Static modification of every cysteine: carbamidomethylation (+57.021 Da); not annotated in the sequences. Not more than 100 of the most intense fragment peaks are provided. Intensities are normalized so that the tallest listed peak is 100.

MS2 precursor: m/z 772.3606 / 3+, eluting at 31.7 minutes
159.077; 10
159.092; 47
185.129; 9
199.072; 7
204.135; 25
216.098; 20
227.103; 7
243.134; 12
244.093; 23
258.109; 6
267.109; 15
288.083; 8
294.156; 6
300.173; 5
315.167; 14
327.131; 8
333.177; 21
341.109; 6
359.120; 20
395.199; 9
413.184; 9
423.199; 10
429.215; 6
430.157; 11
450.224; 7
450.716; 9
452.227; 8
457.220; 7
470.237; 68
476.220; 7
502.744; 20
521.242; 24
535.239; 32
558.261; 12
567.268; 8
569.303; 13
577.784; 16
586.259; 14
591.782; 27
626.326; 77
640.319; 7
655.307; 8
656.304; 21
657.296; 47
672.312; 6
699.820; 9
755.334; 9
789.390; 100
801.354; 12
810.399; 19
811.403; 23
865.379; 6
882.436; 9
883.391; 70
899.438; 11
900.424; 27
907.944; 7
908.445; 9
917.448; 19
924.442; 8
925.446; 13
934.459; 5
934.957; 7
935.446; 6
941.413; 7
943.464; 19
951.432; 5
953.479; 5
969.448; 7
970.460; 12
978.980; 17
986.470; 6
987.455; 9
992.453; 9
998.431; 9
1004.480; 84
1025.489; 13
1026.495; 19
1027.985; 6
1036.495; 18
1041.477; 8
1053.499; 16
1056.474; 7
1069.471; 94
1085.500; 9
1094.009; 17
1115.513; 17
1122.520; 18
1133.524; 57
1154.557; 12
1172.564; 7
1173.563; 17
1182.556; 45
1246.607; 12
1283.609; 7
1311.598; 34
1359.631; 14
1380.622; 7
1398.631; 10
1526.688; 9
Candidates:
- AGDDAARPEWLESQYGVHEGK	99%
Mods: none | Formula: C100H147N29O35 | Calculated mass: 2314.0614 Da | Precursor mass error: -0.6 ppm | Bonds covered: 18 of 20 | From protein: DNA gyrase subunit A (gyrA, A0A6L9JT02) | Protein positions: 427-447 | Residues whose order the peaks leave open: P8-E9, G20-K21
Fragment annotation: y2+ 204.14 | y3+ 333.18 | y4+ 470.24 | y5+ 569.30 | y6+ 626.33 | y7+ 789.39 | y7++ 395.20 | y8+ 917.45 | y9+ 1004.48 | y9++ 502.74 | y10+ 1133.52 | y10++ 567.27 | y11+ 1246.61 | y15++ 907.94 | y16++ 943.46 | y17++ 978.98 | y18++ 1036.50 | y19++ 1094.01 | y20++ 1122.52 | b3+ 244.09 | b4+ 359.12 | b5+ 430.16 | b7+ 657.30 | b9+ 883.39 | b10+ 1069.47 | b10++ 535.24 | b11+ 1182.56 | b11++ 591.78 | b12+ 1311.60 | b12++ 656.30 | b13+ 1398.63 | b13++ 699.82 | b14+ 1526.69 | b19++ 1056.47 | y3-H2O+ 315.17 | y4-H2O+ 452.23 | y8-H2O+ 899.44 | y8-NH3+ 900.42 | y8-H2O++ 450.22 | y8-NH3++ 450.72 | y9-H2O+ 986.47 | y9-NH3+ 987.46 | y10-H2O+ 1115.51 | y10-H2O++ 558.26 | y16-H2O++ 934.46 | y16-NH3++ 934.96 | y18-NH3++ 1027.99 | y19-NH3++ 1085.50 | b4-H2O+ 341.11 | b9-H2O+ 865.38 | b13-H2O+ 1380.62 | b14-NH3++ 755.33 | a3+ 216.10 | a10+ 1041.48 | a11+ 1154.56 | a12+ 1283.61 | int PE 227.10 | int LE 243.13 | int DAA 258.11 | int HE 267.11 | int GDD 288.08 | int GVH 294.16 | int WL 300.17 | int PEW 413.18 | int GVHE 423.20 | int EWL 429.22 | int YGVH 457.22 | int PEWLE 655.31 | imm. W 159.09 | y15++ iso1 908.45 | y16-NH3++ iso1 935.45

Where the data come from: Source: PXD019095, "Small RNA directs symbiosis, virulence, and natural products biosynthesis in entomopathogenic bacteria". Origin (species): Photorhabdus laumondii. The peptides come from proteins digested with trypsin. Instrument: Q Exactive.